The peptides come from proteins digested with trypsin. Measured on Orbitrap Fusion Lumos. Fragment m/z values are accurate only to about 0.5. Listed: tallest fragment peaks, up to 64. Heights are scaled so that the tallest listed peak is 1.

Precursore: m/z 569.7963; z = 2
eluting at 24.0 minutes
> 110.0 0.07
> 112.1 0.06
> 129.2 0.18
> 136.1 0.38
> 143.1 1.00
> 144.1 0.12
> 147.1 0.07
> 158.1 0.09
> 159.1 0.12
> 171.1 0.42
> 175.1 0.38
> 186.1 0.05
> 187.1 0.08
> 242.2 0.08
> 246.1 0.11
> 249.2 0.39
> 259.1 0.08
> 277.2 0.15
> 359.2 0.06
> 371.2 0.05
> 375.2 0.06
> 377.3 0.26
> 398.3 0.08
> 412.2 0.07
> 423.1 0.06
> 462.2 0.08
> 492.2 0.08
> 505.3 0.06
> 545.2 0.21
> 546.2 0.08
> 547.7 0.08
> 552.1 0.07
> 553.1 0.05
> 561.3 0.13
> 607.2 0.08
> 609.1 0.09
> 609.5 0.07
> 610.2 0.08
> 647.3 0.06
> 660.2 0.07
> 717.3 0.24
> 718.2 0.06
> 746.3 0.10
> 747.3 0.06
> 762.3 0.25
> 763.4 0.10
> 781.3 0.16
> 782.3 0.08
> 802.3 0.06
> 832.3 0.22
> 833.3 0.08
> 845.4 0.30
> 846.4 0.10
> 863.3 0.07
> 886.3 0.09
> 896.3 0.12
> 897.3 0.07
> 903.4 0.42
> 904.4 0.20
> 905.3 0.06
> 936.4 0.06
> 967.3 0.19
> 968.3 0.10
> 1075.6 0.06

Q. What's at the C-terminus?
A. Arginine (R)

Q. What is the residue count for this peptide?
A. Residues: 9.

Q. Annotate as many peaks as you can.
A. y1 +R at 175.1; y3 +TT at 377.3; y4 +D at 492.2; y5 +D at 607.2; y6 +R at 763.4; b2 +YI at 277.2; b5 +VRD at 647.3; b6 +D at 762.3; b7 +T at 863.3; y1-NH3 at 158.1; y6-NH3 at 746.3; a2 at 249.2; a8 at 936.4; b7-H2O or y7-NH3 at 845.4; y6-NH3 M+1 at 747.3

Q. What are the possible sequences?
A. {"YIVRDDTTR": "99%"}

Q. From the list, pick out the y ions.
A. y1, y3, y4, y5 and y6.

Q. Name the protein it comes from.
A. Phosphoenolpyruvate carboxykinase (ATP) (pckA, Q8X733), residues 71 to 79.